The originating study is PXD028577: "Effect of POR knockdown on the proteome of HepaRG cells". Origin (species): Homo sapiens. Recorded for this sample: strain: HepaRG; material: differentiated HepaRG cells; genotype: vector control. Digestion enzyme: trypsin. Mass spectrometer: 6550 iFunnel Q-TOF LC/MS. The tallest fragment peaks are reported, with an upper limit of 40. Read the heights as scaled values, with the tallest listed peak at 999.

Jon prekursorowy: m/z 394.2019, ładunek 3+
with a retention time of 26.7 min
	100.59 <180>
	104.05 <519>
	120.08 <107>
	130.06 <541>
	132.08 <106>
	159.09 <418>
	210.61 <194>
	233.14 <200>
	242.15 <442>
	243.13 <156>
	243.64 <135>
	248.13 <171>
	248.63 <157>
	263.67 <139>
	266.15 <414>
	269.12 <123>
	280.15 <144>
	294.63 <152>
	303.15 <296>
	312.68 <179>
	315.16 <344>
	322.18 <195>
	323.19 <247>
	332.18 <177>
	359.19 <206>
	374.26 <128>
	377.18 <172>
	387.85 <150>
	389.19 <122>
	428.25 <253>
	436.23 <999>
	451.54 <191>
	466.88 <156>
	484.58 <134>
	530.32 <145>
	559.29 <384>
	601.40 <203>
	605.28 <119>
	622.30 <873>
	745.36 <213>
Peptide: GKELMWNFR (confidence 0.99)
Mods: none | Calculated mass: 1179.5859 Da | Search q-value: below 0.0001 | Observed mass: 1179.584 Da | Order not shown by the fragments: G1-E3, F8-R9
Ion assignments:
m/z 322.18: y2
m/z 436.23: y3
m/z 622.30: y4
m/z 377.18: y5++
m/z 315.16: b3
m/z 428.25: b4
m/z 559.29: b5
m/z 280.15: b5++
m/z 745.36: b6
m/z 605.28: y4-NH3
m/z 303.15: y4-NH3++
m/z 243.13: int. EL
m/z 104.05: imm M
m/z 120.08: imm F
m/z 159.09: imm W